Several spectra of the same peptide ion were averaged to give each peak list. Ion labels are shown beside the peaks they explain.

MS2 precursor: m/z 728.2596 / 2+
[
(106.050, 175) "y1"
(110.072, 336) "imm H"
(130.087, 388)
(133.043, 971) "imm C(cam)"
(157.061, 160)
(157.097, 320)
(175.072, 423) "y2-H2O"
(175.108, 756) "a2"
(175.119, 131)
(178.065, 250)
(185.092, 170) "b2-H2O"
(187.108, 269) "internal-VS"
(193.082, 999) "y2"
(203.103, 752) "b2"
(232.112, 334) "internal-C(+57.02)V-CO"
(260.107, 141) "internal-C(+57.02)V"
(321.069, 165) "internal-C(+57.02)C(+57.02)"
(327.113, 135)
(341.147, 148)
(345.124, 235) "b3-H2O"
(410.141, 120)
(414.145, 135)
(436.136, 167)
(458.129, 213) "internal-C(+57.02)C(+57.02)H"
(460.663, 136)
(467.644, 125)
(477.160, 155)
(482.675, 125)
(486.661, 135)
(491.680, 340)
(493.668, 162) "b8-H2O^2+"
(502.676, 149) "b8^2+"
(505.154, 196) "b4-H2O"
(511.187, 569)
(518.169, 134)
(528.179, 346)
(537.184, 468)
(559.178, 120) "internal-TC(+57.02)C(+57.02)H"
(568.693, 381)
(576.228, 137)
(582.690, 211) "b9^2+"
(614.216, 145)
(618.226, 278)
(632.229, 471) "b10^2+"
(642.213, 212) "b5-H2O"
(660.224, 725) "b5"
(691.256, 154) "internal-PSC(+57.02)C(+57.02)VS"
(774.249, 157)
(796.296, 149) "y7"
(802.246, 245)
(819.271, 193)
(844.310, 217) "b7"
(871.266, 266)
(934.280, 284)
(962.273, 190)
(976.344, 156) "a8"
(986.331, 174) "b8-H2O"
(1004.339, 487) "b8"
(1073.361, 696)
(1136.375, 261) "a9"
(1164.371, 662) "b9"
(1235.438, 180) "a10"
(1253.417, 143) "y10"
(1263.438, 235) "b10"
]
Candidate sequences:
#1 TTC(+57.02)C(+57.02)HPSC(+57.02)C(+57.02)VSS [confident, 99%]
Modifications: carbamidomethylation on C3, carbamidomethylation on C4, carbamidomethylation on C8 and carbamidomethylation on C9; Elemental formula: C53H86N18O22S4; Monoisotopic mass: 1454.5047 Da; Share of listed intensity explained: 60%; Cleavages seen: 7 of 11; Stretches of unproven order: C3-H5, P6-S7

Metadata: The sample material stems from Homo sapiens. Fragmentation technique: HCD.